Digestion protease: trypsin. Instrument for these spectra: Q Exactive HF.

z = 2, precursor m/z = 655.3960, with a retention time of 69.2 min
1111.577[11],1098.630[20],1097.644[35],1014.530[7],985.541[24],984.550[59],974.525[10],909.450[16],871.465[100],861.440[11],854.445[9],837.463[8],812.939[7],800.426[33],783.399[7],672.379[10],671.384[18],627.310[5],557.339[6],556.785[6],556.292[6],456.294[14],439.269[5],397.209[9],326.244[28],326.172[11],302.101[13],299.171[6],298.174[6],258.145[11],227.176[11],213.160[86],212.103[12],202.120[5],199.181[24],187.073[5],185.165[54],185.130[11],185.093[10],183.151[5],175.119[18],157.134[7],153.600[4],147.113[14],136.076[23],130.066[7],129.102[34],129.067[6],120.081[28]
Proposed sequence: LVIIAENTPALR
Confidence: confident
Other contenders: none
Formula: C59H104N16O17
Precursor mass error: +0.7 ppm
Cleavages seen: 8 of 11
Measured neutral mass: 1308.777 Da
Assigned peaks: y1 (175.119) | y4 (456.294) | y5 (557.339) | y6 (671.384) | y7 (800.426) | y8 (871.465) | y9 (984.550) | b2 (213.160) | b3 (326.244) | y4-NH3 (439.269) | y7-NH3 (783.399) | y8-NH3 (854.445) | a2 (185.165) | IA-CO internal (157.134) | IA internal (185.130) | II-CO internal (199.181) | II internal (227.176)